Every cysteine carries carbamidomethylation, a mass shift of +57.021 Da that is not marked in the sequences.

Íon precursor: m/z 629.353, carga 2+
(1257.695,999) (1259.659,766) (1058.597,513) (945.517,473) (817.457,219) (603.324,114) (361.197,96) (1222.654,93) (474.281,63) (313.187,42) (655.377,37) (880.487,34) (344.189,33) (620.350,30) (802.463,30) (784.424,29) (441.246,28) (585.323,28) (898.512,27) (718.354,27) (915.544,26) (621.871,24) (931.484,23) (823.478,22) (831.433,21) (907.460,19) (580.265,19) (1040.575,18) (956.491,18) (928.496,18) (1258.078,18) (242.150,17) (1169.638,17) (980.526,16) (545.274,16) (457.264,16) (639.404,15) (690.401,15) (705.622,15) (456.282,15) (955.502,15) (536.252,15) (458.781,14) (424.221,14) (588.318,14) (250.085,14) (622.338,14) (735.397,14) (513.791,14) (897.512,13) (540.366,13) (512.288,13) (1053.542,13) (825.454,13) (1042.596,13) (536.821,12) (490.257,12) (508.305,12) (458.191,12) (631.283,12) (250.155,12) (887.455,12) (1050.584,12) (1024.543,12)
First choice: AQIQK[+86.0368]ELWR
Est. probability: 90%
Modifications: hydroxyisobutyrylation on K5
Formula: C57H92N16O16
Backbone bonds with an ion: 6 of 8
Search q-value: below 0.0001
Protein: Pleckstrin homology domain containing, family A member 5 (Plekha5, E9Q6H8)
Residues: 859-867
Observed mass: 1256.691 Da
Assignments: precursor 1257.695 | y_7 1058.597 | y_6 945.517 | y_5 817.457 | y_4 603.324 | y_2 361.197 | y_3 474.281 | b_3 313.187 | b_5 655.377 | b_7-NH3 880.487 | precursor-H2O^2 620.350 | b_6 784.424 | b_4 441.246 | internal IQK[+86.0368]E 585.323 | y_6-NH3 928.496 | internal QI 242.150 | y_8-NH3 1169.638 | internal K[+86.0368]EL 457.264 | internal IQK[+86.0368] 456.282 | b_4-NH3 424.221 | b_7 897.512

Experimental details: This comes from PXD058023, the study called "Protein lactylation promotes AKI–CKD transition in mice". The specimen is from Mus musculus. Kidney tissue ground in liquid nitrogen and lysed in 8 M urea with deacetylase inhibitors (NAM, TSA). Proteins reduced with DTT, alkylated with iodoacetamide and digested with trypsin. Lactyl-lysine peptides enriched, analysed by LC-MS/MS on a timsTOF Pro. Experimental condition: material: kidney. The proteins underwent trypsin digestion. Measurements were performed with timsTOF Pro as the instrument. Where isotope peaks gave a fragment's charge, it was converted to its singly charged m/z.